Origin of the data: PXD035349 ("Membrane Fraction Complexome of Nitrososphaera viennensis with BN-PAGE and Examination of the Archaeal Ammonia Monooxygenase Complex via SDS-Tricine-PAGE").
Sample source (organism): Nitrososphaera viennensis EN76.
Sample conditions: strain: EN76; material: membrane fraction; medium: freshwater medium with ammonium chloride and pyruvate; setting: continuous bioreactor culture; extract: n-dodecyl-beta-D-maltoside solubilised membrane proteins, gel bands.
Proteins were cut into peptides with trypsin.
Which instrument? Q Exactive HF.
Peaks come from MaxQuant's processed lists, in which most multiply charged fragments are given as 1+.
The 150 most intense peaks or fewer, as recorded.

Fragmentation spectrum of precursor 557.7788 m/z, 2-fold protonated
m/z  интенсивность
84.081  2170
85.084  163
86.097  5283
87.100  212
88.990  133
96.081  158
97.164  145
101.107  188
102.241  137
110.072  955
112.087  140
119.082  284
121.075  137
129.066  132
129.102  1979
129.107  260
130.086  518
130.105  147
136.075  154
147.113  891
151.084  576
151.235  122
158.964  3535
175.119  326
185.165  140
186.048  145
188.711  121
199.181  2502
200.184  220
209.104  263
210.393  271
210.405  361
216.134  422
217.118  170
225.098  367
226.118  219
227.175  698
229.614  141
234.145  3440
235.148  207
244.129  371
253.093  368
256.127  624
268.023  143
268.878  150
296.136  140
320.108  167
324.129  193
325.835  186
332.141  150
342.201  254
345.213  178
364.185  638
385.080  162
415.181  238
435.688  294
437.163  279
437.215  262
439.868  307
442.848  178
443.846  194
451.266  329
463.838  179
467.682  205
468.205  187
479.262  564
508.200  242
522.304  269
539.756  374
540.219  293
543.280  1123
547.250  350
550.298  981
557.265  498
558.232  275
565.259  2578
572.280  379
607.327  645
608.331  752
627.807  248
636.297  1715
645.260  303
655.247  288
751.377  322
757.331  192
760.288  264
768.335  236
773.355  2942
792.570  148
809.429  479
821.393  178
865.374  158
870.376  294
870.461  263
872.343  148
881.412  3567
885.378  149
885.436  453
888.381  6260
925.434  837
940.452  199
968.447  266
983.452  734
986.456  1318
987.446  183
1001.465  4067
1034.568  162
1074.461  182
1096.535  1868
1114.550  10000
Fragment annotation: 147.11 -> y1, 234.15 -> y2, 468.21 -> y4, 565.26 -> y5, 636.30 -> y6, 773.36 -> y7, 888.38 -> y8, 1001.47 -> y9, 227.18 -> b2, 342.20 -> b3, 479.26 -> b4, 550.30 -> b5, 881.41 -> b8, 968.45 -> b9, 129.10 -> y1-H2O, 130.09 -> y1-NH3, 216.13 -> y2-H2O, 217.12 -> y2-NH3, 547.25 -> y5-H2O, 870.38 -> y8-H2O, 435.69 -> y8-H2O^2, 983.45 -> y9-H2O, 199.18 -> a2, 451.27 -> a4, 522.30 -> a5, 940.45 -> a9, 1114.55 -> p, 209.10 -> internal-HA, 225.10 -> internal-DH-CO, 253.09 -> internal-DH, 324.13 -> internal-DHA, 437.22 -> internal-LDHA, 84.08 -> K-NH3 immonium, 86.10 -> L/I immonium, 101.11 -> K immonium, 110.07 -> H immonium, 85.08 -> K-NH3 immonium 13C, 87.10 -> L/I immonium 13C, 130.11 -> y1-H2O 13C, 200.18 -> a2 13C, 235.15 -> y2 13C
Top candidate: ILDHAPPDSK with a sodium ion in place of a proton (+21.982 Da); the site is not settled
Certainty: 0.90
From protein: Putative heme-copper oxidase subunit II (coxB, A0A060HPG5); Protein's organism: Nitrososphaera viennensis; Measured neutral mass: 1113.543 Da